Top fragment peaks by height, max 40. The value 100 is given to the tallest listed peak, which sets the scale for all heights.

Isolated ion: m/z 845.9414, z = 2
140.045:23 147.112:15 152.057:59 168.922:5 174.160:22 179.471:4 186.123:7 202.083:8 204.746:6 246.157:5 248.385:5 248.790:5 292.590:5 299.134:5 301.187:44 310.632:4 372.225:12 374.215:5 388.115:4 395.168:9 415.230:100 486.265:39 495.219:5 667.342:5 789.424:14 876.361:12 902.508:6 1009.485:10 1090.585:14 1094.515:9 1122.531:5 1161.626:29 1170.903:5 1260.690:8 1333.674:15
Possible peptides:
1. AANSSVASTLGFVAPGNK	90%
Molecular formula: C73H119N21O25; Precursor error: -0.2 ppm; Bonds covered: 8 of 17; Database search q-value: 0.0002; Protein match: RRM domain-containing protein (rbm-39, Q9N368); Order not fixed by the main ion series: A1-S5, S8-T9, G11-V13, P15-N17
Annotated peaks:
- 147.112: y1
- 202.083: int NS
- 415.230: y4
- 486.265: y5
- 789.424: y8
- 902.508: y9
- 1090.585: y11
- 1161.626: y12
- 1260.690: y13

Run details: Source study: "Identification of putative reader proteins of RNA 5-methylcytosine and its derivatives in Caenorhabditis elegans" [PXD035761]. Source organism: Caenorhabditis elegans. Sample details: material: whole worm lysate, RNA bait pulldown; time: gravid adult; medium: NGM plates with E. coli HB101. The protease used was trypsin. Run on Q Exactive. The software merged each recognised isotope cluster into one peak at charge 1.